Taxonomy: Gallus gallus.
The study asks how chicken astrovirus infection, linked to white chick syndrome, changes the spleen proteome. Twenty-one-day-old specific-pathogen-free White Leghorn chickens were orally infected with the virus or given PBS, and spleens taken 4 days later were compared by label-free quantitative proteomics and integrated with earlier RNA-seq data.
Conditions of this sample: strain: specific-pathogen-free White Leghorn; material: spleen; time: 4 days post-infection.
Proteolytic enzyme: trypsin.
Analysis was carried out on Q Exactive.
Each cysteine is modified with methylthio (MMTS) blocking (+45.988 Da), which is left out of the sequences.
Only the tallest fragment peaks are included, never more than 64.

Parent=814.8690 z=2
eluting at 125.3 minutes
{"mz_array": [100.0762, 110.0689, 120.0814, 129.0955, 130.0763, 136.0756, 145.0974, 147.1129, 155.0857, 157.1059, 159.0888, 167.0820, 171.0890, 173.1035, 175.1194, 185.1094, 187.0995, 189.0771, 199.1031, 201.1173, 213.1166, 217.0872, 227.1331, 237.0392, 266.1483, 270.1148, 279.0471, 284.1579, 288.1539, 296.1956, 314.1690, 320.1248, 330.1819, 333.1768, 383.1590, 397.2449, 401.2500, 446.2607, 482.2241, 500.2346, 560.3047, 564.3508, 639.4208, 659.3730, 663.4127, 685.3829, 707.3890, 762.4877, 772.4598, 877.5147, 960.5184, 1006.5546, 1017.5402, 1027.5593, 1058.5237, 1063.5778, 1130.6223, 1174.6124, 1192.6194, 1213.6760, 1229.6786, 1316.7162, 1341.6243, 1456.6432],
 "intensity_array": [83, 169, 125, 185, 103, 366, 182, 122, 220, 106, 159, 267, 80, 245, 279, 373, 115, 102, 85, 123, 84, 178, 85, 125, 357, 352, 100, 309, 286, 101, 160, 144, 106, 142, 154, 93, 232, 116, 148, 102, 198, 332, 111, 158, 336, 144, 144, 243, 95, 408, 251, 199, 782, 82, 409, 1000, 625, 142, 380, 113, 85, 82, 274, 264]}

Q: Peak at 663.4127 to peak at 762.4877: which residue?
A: A gap of 99.0750 fits valine (V), residue mass 99.0684.

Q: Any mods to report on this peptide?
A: No, there is none to report.

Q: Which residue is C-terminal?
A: Residue: arginine (R).

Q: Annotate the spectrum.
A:
175.1194 → y1+ +R
564.3508 → y4+ +YLL
663.4127 → y5+ +V
762.4877 → y6+ +V
877.5147 → y7+ +D
1006.5546 → y8+ +E
1063.5778 → y9+ +G
1192.6194 → y10+ +E
1341.6243 → y11+ +C
1456.6432 → y12+ +D
1174.6124 → y10-H2O+
145.0974 → a2+
314.1690 → int DVV
136.0756 → Imm-Y

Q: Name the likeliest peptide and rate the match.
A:
1) ATDCEGEDVVYLLR: 0.99
Another precursor seems to contribute: TDPSVLGGMIVNIGEK (2+), giving y1+ 147.1129, y3+ 333.1768, y4+ 446.2607, b5+ 500.2346, y5+ 560.3047, y6+ 659.3730, y7+ 772.4598, y9+ 960.5184, y10+ 1017.5402, y11+ 1130.6223, y13+ 1316.7162